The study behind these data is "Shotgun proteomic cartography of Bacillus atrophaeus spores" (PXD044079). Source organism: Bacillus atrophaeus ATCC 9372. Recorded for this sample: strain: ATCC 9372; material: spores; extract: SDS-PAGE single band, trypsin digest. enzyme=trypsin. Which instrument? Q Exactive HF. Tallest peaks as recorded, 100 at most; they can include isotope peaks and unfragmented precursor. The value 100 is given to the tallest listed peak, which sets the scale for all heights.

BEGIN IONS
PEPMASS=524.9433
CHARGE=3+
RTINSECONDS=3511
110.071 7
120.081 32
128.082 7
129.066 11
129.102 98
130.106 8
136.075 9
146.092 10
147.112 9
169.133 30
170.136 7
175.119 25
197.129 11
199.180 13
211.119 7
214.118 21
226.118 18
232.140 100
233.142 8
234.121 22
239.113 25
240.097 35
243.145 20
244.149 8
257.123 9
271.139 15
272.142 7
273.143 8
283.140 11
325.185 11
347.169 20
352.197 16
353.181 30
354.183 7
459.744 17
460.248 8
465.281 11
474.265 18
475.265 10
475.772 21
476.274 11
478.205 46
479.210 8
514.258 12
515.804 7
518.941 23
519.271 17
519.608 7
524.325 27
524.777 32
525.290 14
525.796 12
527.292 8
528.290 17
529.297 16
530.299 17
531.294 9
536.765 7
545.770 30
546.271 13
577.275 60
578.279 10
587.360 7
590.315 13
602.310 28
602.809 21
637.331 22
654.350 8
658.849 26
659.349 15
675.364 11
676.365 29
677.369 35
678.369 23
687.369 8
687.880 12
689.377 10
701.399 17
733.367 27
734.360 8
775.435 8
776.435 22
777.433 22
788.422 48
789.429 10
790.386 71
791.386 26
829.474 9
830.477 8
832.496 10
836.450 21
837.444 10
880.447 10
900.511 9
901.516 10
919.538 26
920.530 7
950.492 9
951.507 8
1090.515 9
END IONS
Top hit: QQLLGDKGGVVMDGR
Confidence in the match: 99%
Modifications: none
Chemical formula: C65H113N21O22S
Monoisotopic mass: 1571.8090 Da
Matched intensity: 44%
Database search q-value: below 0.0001
Protein match: Cytidylate kinase (cmk, A0ABM5LY80)
Peak annotations:
175.119	y1
232.140	y2
347.169	y3
478.205	y4
577.275	y5
733.367	y7
790.386	y8
459.744	y9(2+)
1090.515	y11
545.770	y11(2+)
602.310	y12(2+)
658.849	y13(2+)
257.123	b2
536.765	y11-H2O(2+)
239.113	b2-H2O
240.097	b2-NH3
352.197	b3-H2O
353.181	b3-NH3
465.281	b4-H2O
637.331	b6-H2O
880.447	b9-NH3
518.941	parent-H2O(3+)
243.145	int(KGG)
233.142	y2+i
244.149	int(KGG)+i
354.183	b3-NH3+i
460.248	y9(2+)+i
479.210	y4+i
519.271	parent-H2O(3+)+i
519.608	parent-H2O(3+)+2i
546.271	y11(2+)+i
578.279	y5+i
602.809	y12(2+)+i
659.349	y13(2+)+i
791.386	y8+i
Probable second peptide in the scan: VNFVQDTVK [z=2] - y1 147.112, b2 214.118, y5 590.315, y6 689.377, y7 836.450, y8 950.492